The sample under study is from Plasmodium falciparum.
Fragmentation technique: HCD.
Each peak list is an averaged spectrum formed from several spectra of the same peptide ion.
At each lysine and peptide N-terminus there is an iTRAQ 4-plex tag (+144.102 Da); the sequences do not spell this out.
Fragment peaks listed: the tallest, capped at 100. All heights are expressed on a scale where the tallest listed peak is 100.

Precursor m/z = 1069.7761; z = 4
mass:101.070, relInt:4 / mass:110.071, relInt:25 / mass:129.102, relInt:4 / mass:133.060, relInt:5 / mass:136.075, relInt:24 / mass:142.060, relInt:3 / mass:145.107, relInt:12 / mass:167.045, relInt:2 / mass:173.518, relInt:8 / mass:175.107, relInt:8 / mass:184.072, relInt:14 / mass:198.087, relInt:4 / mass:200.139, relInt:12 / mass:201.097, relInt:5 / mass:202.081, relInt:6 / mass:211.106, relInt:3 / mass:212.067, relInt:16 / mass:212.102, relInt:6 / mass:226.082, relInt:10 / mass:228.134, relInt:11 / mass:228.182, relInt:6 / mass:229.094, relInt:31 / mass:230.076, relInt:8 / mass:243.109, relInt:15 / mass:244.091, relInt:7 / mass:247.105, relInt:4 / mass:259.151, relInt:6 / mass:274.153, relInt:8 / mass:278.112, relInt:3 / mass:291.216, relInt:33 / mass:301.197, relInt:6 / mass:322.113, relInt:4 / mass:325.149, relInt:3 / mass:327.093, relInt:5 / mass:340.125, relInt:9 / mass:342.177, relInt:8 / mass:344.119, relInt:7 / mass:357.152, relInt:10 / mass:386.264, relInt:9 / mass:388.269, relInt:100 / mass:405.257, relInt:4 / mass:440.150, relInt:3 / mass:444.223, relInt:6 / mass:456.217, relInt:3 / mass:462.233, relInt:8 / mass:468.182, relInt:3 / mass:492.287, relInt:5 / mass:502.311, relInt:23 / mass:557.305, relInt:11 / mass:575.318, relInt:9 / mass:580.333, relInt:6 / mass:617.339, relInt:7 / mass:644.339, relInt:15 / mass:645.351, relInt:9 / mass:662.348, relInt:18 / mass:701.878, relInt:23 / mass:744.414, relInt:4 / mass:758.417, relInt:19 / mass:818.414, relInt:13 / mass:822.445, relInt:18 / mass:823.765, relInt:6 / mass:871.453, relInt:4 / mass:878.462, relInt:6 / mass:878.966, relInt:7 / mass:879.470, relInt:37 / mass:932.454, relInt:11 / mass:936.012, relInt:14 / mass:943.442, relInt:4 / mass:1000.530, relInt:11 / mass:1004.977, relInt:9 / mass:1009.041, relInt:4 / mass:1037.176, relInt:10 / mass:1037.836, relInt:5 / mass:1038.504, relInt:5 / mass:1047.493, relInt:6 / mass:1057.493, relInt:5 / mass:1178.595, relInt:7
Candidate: ETSLSPQKENIQNIEQNNINNQYNQNNSNDNPK (confidence 0.99)
Mods: only the fixed ones
Formula: C168[13C]9H283N54[15N]3O66
Bonds covered: 18 of 32
Fragment ions:
  101.070 Q immonium
  136.075 Y immonium
  145.107 tag ion
  184.072 NS-H2O internal
  200.139 NI-CO internal
  201.097 NN-CO internal
  202.081 NS internal
  212.102 NP internal
  226.082 EN-H2O internal
  228.134 NI internal
  229.094 NN internal
  230.076 ND internal
  243.109 QN internal
  244.091 EN internal
  274.153 b1
  278.112 YN internal
  291.216 y1
  342.177 NNI internal
  344.119 NDN internal
  357.152 QNN internal
  388.269 y2
  444.223 b3-H2O
  456.217 NNIN internal
  462.233 b3
  502.311 y3
  557.305 b4-H2O
  575.318 b4
  580.333 b8²⁺
  617.339 y4
  644.339 b5-H2O
  645.351 b5-H2O isotope
  662.348 b5
  701.878 b10²⁺
  758.417 b11²⁺
  818.414 y6
  822.445 b12²⁺
  879.470 b13²⁺
  932.454 y7
  936.012 b14²⁺
  1000.530 b15²⁺
  1178.595 b18²⁺